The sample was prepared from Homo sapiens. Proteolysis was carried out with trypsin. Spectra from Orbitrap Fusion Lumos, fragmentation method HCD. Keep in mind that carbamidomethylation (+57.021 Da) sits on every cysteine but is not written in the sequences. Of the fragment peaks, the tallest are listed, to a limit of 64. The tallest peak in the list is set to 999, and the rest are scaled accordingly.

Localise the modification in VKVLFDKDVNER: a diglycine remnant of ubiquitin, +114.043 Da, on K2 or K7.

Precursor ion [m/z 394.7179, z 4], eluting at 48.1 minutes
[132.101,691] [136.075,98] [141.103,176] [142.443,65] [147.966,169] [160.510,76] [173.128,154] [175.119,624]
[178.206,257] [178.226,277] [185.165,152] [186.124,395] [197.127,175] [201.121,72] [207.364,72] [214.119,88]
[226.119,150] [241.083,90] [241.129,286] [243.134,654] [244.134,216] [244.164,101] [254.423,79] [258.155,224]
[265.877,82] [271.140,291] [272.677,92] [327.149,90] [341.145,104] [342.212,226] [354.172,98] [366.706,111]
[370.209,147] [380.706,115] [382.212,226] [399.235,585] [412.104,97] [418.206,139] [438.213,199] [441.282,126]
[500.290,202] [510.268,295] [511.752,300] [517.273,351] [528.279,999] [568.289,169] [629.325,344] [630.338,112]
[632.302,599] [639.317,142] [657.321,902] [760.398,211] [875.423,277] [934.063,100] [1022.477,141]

The modification sits at K2, so the peptide is VK[GG]VLFDKDVNER. The modification must be on K2, not on K7, to fit b2 at 342.212, y8²⁺ at 511.752 and y7 at 875.423.

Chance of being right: 99%
Ions assigned: 175.119 y1, 342.212 b2, 380.706 y6²⁺, 418.206 y3, 438.213 y7²⁺, 441.282 b3, 511.752 y8²⁺, 517.273 y4, 568.289 y9²⁺, 632.302 y5, 760.398 y6, 875.423 y7, 1022.477 y8